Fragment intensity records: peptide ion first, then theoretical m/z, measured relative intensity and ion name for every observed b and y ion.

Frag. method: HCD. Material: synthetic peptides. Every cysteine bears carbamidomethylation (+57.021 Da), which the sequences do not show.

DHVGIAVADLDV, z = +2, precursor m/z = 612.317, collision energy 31
118.086	160 <y1>
233.113	649 <y2>
253.093	100 <b2>
346.197	60 <y3>
346.690	80 <b7(2+)>
352.162	190 <b3>
382.208	80 <b8(2+)>
409.183	120 <b4>
439.722	40 <b9(2+)>
522.267	290 <b5>
532.261	30 <y5>
593.304	689 <b6>
692.373	669 <b7>
763.410	320 <b8>
878.437	999 <b9>
991.521	200 <b10>
1106.548	240 <b11>

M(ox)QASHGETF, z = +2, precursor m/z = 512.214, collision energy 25
166.086	979 <y1>
267.134	859 <y2>
276.101	420 <b2>
314.629	30 <b6(2+)>
347.138	190 <b3>
379.150	390 <b7(2+)>
429.674	999 <b8(2+)>
434.170	40 <b4>
571.229	120 <b5>
590.257	60 <y5>
628.251	60 <b6>
677.289	300 <y6>
748.326	859 <y7>
757.293	809 <b7>
858.341	559 <b8>
876.385	110 <y8>

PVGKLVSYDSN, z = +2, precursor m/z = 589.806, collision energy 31
133.061	999 <y1>
197.128	480 <b2>
220.093	799 <y2>
254.150	80 <b3>
297.702	20 <b6(2+)>
335.120	200 <y3>
382.245	390 <b4>
422.750	50 <b8(2+)>
480.263	360 <b9(2+)>
495.329	290 <b5>
498.183	60 <y4>
523.779	150 <b10(2+)>
585.215	160 <y5>
594.397	599 <b6>
681.429	230 <b7>
684.284	30 <y6>
797.368	30 <y7>
844.493	180 <b8>
925.463	20 <y8>
959.520	310 <b9>
982.484	559 <y9>
1046.552	160 <b10>
1081.552	210 <y10>

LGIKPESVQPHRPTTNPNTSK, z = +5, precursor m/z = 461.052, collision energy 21
147.113	91 <y1>
171.113	272 <b2>
273.648	908 <y5(2+)>
335.193	136 <y3>
449.235	182 <y4>
450.569	182 <y12(3+)>
546.288	409 <y5>
555.289	91 <y15(3+)>
558.294	45 <y10(2+)>
585.988	726 <b16(3+)>
630.654	999 <y17(3+)>
656.353	45 <b18(3+)>
660.331	45 <y6>
673.352	182 <y18(3+)>
675.350	772 <y12(2+)>
739.379	91 <y13(2+)>

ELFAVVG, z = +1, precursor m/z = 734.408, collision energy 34
175.108	100 <y2>
243.134	440 <b2>
274.176	30 <y3>
345.213	10 <y4>
390.202	759 <b3>
461.239	999 <b4>
492.282	10 <y5>
560.308	490 <b5>
659.376	40 <b6>

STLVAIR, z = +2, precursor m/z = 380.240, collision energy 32
175.119	330 <y1>
189.087	220 <b2>
288.203	80 <y2>
302.171	20 <b3>
359.240	649 <y3>
458.309	999 <y4>
571.393	869 <y5>
672.440	30 <y6>

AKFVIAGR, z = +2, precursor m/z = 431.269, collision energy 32
175.119	90 <y1>
200.139	310 <b2>
232.140	40 <y2>
303.178	140 <y3>
347.208	140 <b3>
395.750	80 <y7(2+)>
416.262	390 <y4>
446.276	20 <b4>
515.330	500 <y5>
662.398	999 <y6>

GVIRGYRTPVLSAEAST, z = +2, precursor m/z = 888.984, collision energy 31
270.181	183 <b3>
278.135	300 <y3>
426.282	999 <b4>
483.304	166 <b5>
550.322	350 <b10(2+)>
565.246	183 <y6>
606.864	516 <b11(2+)>
646.367	166 <b6>
650.380	400 <b12(2+)>
678.330	133 <y7>
750.420	599 <b14(2+)>
754.397	233 <y14(2+)>
802.468	616 <b7>
810.939	250 <y15(2+)>
874.452	982 <y9>
1351.685	782 <y13>